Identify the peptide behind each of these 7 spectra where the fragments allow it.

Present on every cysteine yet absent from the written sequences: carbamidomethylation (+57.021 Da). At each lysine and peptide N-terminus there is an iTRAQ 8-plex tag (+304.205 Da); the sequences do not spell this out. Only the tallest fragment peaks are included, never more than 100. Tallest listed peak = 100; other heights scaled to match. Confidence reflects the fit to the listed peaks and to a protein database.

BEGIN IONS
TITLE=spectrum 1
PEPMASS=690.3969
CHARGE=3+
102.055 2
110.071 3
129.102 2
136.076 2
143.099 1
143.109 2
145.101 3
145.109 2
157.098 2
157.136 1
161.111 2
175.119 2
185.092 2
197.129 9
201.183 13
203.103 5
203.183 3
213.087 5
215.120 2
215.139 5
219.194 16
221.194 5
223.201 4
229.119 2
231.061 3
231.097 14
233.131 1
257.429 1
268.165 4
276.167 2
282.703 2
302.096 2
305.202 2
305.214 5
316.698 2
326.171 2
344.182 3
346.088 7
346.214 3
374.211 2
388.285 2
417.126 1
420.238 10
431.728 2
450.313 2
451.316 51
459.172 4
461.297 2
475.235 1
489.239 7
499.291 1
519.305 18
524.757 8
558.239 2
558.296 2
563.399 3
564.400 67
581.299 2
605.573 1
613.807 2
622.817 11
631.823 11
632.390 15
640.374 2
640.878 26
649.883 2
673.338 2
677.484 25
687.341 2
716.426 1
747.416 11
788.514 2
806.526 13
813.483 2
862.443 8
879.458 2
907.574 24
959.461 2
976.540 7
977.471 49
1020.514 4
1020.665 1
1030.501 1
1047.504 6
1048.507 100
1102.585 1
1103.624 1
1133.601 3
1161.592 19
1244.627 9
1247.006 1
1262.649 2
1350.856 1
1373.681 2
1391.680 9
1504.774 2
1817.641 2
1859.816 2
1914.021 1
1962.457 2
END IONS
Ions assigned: 451.32 [y1+ +K]; 564.40 [y2+ +I]; 282.70 [y2++]; 677.48 [y3+ +I]; 806.53 [y4+ +E]; 907.57 [y5+ +T]; 1020.67 [y6+ +I]; 420.24 [b1+ +D]; 519.31 [b2+ +V]; 632.39 [b3+ +L]; 747.42 [b4+ +D]; 862.44 [b5+ +D]; 977.47 [b6+ +D]; 1048.51 [b7+ +A]; 1161.59 [b8+ +I]; 1262.65 [b9+ +T]; 1391.68 [b10+ +E]; 1504.77 [b11+ +I]; 788.51 [y4-H2O+]; 959.46 [b6-H2O+]; 1030.50 [b7-H2O+]; 1244.63 [b9-H2O+]; 1373.68 [b10-H2O+]; 1020.51 [a7+]; 1133.60 [a8+]; 197.13 [internal-IT-H2O]; 203.10 [internal-TE-CO]; 213.09 [internal-TE-H2O]; 215.14 [internal-IT]; 229.12 [internal-LD]; 231.06 [internal-DD]; 231.10 [internal-TE]; 302.10 [internal-DDA]; 326.17 [internal-ITE-H2O]; 344.18 [internal-ITE]; 346.09 [internal-DDD]; 417.13 [internal-DDDA]; 459.17 [internal-LDDD]; 102.06 [imm E]; 305.21 [cleaved tag]
Rank 1: DVLDDDAITEIIK selected as M+1 - 99%
PTMs: only the fixed ones | Elemental formula: C77[13C]14H154N20[15N]2O31 | Matched intensity: 71% | Bond coverage: 12 of 12 | Residues the ladder does not order: none

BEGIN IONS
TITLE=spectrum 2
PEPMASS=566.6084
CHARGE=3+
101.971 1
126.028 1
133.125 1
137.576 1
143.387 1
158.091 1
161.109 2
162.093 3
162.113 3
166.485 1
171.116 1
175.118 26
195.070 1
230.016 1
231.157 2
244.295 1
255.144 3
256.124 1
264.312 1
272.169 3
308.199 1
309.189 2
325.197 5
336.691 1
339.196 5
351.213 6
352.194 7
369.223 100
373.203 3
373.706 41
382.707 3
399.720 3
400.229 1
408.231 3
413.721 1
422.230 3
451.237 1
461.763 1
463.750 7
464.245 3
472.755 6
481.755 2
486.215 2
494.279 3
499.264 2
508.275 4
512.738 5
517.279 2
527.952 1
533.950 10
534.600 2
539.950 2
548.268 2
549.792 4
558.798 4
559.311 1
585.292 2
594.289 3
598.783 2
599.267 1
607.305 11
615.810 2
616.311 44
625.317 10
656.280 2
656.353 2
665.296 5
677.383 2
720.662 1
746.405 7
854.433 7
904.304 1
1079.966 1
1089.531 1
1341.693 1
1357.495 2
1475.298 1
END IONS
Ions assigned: 175.12 [y1+ +R]; 272.17 [y2+ +P]; 369.22 [y3+ +P]; 585.29 [y5+ +TD]; 854.43 [y8+ +PTA]; 231.16 [b1++ +R]; 677.38 [b3+ +SE]; 339.20 [b3++]; 665.30 [b9++]; 158.09 [y1-NH3+]; 255.14 [y2-NH3+]; 351.21 [y3-H2O+]; 352.19 [y3-NH3+]; 746.41 [b4-H3PO4+]; 373.71 [b4-H3PO4++]; 422.23 [b5-H3PO4++]; 472.76 [b6-H3PO4++]; 512.74 [b6-H2O++]; 508.28 [b7-H3PO4++]; 548.27 [b7-H2O++]; 558.80 [b8-H3PO4++]; 598.78 [b8-H2O++]; 599.27 [b8-NH3++]; 616.31 [b9-H3PO4++]; 656.28 [b9-H2O++]; 533.95 [prec-H3PO4+++]; 486.22 [internal-PTATD]
Rank 1: RSES(ph)PTATDPPR - 99%
PTMs: phosphorylation on S4 | Elemental formula: C60[13C]7H113N21[15N]O27P | Matched intensity: 73% | Bond coverage: 7 of 11 | Residues the ladder does not order: S2-E3, P5-A7, T8-D9

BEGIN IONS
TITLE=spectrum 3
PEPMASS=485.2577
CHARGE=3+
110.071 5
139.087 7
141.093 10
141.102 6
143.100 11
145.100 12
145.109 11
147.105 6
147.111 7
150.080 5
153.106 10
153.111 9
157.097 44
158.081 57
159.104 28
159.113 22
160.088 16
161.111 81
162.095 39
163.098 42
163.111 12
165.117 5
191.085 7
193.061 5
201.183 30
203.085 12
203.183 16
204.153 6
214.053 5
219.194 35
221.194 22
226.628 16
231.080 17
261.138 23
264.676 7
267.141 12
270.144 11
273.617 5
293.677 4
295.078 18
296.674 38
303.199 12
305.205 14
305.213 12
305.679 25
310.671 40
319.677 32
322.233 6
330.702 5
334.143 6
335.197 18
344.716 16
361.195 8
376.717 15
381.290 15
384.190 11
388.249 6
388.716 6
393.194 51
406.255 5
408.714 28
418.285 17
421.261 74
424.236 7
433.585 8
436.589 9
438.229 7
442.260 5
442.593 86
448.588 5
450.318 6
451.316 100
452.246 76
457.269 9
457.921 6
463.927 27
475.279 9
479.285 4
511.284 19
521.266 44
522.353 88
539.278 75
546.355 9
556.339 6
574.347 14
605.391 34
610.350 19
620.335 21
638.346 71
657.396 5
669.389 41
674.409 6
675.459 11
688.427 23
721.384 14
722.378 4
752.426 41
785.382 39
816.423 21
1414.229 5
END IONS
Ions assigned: 451.32 [y1+ +K]; 522.35 [y2+ +A]; 669.39 [y3+ +M(ox)]; 335.20 [y3++]; 816.42 [y4+ +M(ox)]; 408.71 [y4++]; 452.25 [b1+ +M(ox)]; 539.28 [b2+ +S]; 638.35 [b3+ +V]; 785.38 [b4+ +M(ox)]; 605.39 [y3-CH4SO+]; 303.20 [y3-CH4SO++]; 752.43 [y4-CH4SO+]; 376.72 [y4-CH4SO++]; 475.28 [b2-CH4SO+]; 521.27 [b2-H2O+]; 574.35 [b3-CH4SO+]; 620.34 [b3-H2O+]; 721.38 [b4-CH4SO+]; 511.28 [a2+]; 610.35 [a3+]; 463.93 [prec-CH4SO+++]; 334.14 [internal-SVM(ox)]; 305.21 [cleaved tag]; 722.38 [b4-CH4SO+ isotope]
Rank 1: M(ox)SVM(ox)M(ox)AK - 99%
PTMs: oxidation on M1, oxidation on M4 and oxidation on M5 | Elemental formula: C46[13C]14H108N14[15N]2O18S3 | Matched intensity: 40% | Bond coverage: 6 of 6 | Residues the ladder does not order: none

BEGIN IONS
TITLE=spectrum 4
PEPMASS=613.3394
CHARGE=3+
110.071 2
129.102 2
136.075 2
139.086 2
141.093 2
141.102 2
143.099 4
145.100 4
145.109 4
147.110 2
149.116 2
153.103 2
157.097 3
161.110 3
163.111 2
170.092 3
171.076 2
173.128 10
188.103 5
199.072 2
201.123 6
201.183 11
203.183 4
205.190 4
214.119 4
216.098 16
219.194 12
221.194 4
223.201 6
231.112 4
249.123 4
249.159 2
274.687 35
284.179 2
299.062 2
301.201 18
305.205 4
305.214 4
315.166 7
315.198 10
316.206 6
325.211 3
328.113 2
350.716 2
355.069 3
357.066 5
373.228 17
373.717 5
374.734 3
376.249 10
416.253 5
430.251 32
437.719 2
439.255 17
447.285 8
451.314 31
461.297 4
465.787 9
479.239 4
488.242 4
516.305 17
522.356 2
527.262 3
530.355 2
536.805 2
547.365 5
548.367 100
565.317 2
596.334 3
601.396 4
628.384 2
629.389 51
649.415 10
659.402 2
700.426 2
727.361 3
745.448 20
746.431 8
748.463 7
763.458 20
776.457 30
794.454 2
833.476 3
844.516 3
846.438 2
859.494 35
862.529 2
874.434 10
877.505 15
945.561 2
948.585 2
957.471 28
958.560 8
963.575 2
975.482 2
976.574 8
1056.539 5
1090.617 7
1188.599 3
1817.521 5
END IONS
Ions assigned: 451.31 [y1+ +K]; 548.37 [y2+ +P]; 274.69 [y2++]; 649.42 [y3+ +T]; 325.21 [y3++]; 763.46 [y4+ +N]; 862.53 [y5+ +V]; 963.58 [y6+ +T]; 376.25 [b1+ +A]; 447.29 [b2+ +A]; 727.36 [b4+ +S(ph)L]; 874.43 [b5+ +F]; 975.48 [b6+ +T]; 1188.60 [b8+ +VN]; 530.36 [y2-H2O+]; 316.21 [y3-H2O++]; 745.45 [y4-H2O+]; 746.43 [y4-NH3+]; 373.23 [y4-H2O++]; 373.72 [y4-NH3++]; 844.52 [y5-H2O+]; 945.56 [y6-H2O+]; 516.31 [b3-H3PO4+]; 629.39 [b4-H3PO4+]; 776.46 [b5-H3PO4+]; 877.51 [b6-H3PO4+]; 957.47 [b6-H2O+]; 976.57 [b7-H3PO4+]; 1056.54 [b7-H2O+]; 1090.62 [b8-H3PO4+]; 846.44 [a5+]; 173.13 [internal-TV-CO]; 188.10 [internal-NT-CO]; 201.12 [internal-TV]; 214.12 [internal-VN]; 216.10 [internal-NT]; 231.11 [internal-FT-H2O]; 249.12 [internal-FT]; 315.17 [internal-TVN]; 305.21 [cleaved tag]
Rank 1: AAS(ph)LFTVNTPK selected as M+1 - 99%
PTMs: phosphorylation on S3 | Elemental formula: C66[13C]14H134N19[15N]2O25P | Matched intensity: 63% | Bond coverage: 9 of 10 | Residues the ladder does not order: S3-L4

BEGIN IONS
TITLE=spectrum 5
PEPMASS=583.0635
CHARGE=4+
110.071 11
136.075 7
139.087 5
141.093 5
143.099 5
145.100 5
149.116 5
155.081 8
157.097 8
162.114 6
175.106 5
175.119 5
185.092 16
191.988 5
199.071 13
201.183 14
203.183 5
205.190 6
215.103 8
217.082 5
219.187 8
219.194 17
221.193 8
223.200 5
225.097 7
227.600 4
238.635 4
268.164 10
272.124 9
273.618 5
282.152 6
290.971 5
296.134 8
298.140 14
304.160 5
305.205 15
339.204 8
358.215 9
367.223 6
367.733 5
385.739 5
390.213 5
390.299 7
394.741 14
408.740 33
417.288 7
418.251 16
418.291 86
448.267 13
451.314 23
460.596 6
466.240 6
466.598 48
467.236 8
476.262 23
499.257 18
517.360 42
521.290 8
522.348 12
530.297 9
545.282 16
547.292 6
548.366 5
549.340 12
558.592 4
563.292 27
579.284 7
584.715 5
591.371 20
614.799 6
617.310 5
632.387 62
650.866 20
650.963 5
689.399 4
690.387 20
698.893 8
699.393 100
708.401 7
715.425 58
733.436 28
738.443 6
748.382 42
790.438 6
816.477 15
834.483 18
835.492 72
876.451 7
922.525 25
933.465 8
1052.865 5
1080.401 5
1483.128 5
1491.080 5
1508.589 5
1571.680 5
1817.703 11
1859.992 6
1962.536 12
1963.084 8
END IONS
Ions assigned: 451.31 [y1+ +K]; 522.35 [y2+ +A]; 933.47 [y5+ +PFS(ph)]; 467.24 [y5++]; 579.28 [y7++ +HS]; 614.80 [y8++ +A]; 748.38 [y11++ +PGL]; 499.26 [y11+++]; 418.29 [b1+ +I]; 517.36 [b2+ +V]; 632.39 [b3+ +D]; 733.44 [b4+ +T]; 834.48 [b5+ +T]; 698.89 [b11++]; 591.37 [y3-H3PO4+]; 738.44 [y4-H3PO4+]; 835.49 [y5-H3PO4+]; 418.25 [y5-H3PO4++]; 922.53 [y6-H3PO4+]; 530.30 [y7-H3PO4++]; 650.87 [y10-H3PO4++]; 699.39 [y11-H3PO4++]; 715.43 [b4-H2O+]; 816.48 [b5-H2O+]; 390.30 [a1+]; 155.08 [internal-PG]; 157.10 [internal-SP-CO]; 185.09 [internal-SP]; 199.07 [internal-DT-H2O]; 215.10 [internal-VD]; 217.08 [internal-DT]; 225.10 [internal-HS]; 268.16 [internal-PGL]; 296.13 [internal-AHS]; 339.20 [internal-PGLA]; 476.26 [internal-PGLAH]; 563.29 [internal-PGLAHS]; 110.07 [imm H]; 305.21 [cleaved tag]
Rank 1: IVDTTPGLAHSPFS(ph)AK - 99%
PTMs: phosphorylation on S14 | Elemental formula: C88[13C]14H166N25[15N]2O32P | Matched intensity: 64% | Bond coverage: 10 of 15 | Residues the ladder does not order: P6-L8, H10-S11, P12-S14

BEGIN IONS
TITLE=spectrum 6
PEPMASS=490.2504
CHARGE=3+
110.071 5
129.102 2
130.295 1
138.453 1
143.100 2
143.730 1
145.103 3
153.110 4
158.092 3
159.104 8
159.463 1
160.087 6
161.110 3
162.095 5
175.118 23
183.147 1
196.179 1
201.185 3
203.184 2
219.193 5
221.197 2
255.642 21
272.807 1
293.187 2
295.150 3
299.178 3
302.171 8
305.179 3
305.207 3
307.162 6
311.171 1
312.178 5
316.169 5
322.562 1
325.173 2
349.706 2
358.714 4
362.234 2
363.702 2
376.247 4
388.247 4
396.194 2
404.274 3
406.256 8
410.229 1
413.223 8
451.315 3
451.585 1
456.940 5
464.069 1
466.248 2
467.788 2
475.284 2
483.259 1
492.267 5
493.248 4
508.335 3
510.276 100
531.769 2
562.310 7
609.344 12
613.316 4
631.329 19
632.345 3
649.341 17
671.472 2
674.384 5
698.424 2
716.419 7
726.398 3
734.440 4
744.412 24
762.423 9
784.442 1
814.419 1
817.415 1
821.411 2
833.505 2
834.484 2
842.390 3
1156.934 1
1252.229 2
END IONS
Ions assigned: 175.12 [y1+ +R]; 312.18 [y2+ +H]; 413.22 [y3+ +T]; 510.28 [y4+ +P]; 255.64 [y4++]; 609.34 [y5+ +V]; 305.18 [y5++]; 406.26 [b1+ +T]; 158.09 [y1-NH3+]; 295.15 [y2-NH3+]; 396.19 [y3-NH3+]; 492.27 [y4-H2O+]; 493.25 [y4-NH3+]; 483.26 [y9-H3PO4++]; 475.28 [b2-H2O+]; 562.31 [b3-H3PO4+]; 649.34 [b4-H3PO4+]; 762.42 [b5-H3PO4+]; 842.39 [b5-H2O+]; 110.07 [imm H]; 305.21 [cleaved tag]
Rank 1: TSS(ph)SLVPTHR - 55%; alternatively TS(ph)SSLVPTHR - 35%; alternatively TSSS(ph)LVPTHR - 10%

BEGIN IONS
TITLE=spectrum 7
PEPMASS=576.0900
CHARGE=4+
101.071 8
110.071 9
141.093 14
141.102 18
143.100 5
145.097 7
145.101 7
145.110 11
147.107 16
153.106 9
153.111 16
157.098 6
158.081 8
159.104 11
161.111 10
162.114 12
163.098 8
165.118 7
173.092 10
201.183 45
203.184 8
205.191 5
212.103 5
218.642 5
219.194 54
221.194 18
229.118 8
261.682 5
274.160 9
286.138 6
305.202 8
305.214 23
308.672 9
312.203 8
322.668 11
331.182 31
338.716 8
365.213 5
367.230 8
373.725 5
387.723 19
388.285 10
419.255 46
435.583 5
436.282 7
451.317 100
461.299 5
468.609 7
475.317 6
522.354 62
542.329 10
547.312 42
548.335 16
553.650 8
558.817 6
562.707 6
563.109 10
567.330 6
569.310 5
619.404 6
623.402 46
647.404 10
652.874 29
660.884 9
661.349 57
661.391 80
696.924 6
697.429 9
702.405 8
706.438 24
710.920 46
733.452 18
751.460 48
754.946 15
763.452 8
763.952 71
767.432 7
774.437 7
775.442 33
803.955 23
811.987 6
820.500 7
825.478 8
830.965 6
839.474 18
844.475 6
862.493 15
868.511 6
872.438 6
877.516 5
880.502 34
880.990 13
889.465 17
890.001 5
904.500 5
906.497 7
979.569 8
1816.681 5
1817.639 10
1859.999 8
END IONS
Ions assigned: 451.32 [y1+ +K]; 522.35 [y2+ +A]; 261.68 [y2++]; 623.40 [y3+ +T]; 312.20 [y3++]; 751.46 [y5+ +GA]; 880.50 [y6+ +E]; 979.57 [y7+ +V]; 706.44 [y8++ +K]; 763.95 [y9++ +D]; 820.50 [y10++ +I]; 877.52 [y11++ +N]; 419.26 [b1+ +N]; 547.31 [b2+ +Q]; 661.35 [b3+ +N]; 774.44 [b4+ +I]; 889.47 [b5+ +D]; 661.39 [b6++ +K]; 710.92 [b7++ +V]; 775.44 [b8++ +E]; 803.96 [b9++ +G]; 839.47 [b10++ +A]; 890.00 [b11++ +T]; 338.72 [y4-H2O++]; 733.45 [y5-H2O+]; 367.23 [y5-H2O++]; 862.49 [y6-H2O+]; 697.43 [y8-H2O++]; 754.95 [y9-H2O++]; 811.99 [y10-NH3++]; 868.51 [y11-H2O++]; 872.44 [b5-NH3+]; 652.87 [b6-NH3++]; 702.41 [b7-NH3++]; 830.97 [b10-NH3++]; 880.99 [b11-H2O++]; 145.10 [internal-AT-CO]; 173.09 [internal-AT]; 229.12 [internal-ID]; 286.14 [internal-VEG]; 548.34 [internal-DK]; 647.40 [internal-DKV]; 101.07 [imm Q]; 305.21 [cleaved tag]
Rank 1: NQNIDKVEGATAK selected as M+1 - 99%
PTMs: only the fixed ones | Elemental formula: C78[13C]21H170N27[15N]3O31 | Matched intensity: 64% | Bond coverage: 12 of 12 | Residues the ladder does not order: none

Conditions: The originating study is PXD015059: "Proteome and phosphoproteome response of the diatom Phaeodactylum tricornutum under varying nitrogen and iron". The sample was prepared from Phaeodactylum tricornutum. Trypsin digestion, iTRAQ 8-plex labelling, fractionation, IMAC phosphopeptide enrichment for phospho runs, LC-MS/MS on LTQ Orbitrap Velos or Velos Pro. The experiment used LTQ Orbitrap Velos as its mass spectrometer.